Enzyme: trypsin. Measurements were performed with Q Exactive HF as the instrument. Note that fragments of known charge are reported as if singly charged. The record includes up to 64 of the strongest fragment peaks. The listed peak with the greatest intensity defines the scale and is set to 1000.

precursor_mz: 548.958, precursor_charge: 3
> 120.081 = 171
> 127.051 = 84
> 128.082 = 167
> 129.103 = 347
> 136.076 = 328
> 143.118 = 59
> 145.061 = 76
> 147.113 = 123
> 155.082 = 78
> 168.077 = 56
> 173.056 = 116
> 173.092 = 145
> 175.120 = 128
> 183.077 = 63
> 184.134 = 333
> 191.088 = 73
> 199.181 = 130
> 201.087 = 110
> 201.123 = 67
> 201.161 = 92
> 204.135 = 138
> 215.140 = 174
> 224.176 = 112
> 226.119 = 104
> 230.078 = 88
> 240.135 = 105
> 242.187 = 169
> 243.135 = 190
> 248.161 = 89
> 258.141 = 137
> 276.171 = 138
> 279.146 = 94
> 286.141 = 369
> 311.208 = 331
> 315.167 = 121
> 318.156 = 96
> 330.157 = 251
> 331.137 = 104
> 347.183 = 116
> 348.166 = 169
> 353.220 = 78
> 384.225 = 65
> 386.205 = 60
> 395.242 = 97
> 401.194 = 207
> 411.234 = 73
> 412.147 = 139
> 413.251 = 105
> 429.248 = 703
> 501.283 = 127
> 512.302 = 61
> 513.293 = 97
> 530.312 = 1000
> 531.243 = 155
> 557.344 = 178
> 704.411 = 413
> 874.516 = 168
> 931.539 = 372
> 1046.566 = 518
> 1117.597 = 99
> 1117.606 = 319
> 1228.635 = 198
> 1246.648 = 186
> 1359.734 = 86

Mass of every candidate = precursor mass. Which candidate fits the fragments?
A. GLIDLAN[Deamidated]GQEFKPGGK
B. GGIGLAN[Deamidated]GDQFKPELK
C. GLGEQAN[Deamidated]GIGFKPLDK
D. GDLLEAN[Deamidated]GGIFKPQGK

Answer: D, GDLLEAN[Deamidated]GGIFKPQGK. Ion matches (b and y): 4 for A, 1 for B, 1 for C and 13 for D.

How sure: secure, 99%
Fragment matches: 120.081 [imm F] | 129.103 [y1-H2O+] | 145.061 [a2+] | 147.113 [y1+] | 173.056 [b2+] | 204.135 [y2+] | 230.078 [internal N[Deamidated]GG] | 286.141 [b3+] | 315.167 [y3-NH3+] | 411.234 [y4-H2O+] | 429.248 [y4+] | 501.283 [internal FKPQ] | 557.344 [y5+] | 704.411 [y6+] | 874.516 [y8+] | 931.539 [y9+] | 1046.566 [y10+] | 1117.597 [y11+] | 1228.635 [y12-H2O+] | 1246.648 [y12+] | 1359.734 [y13+]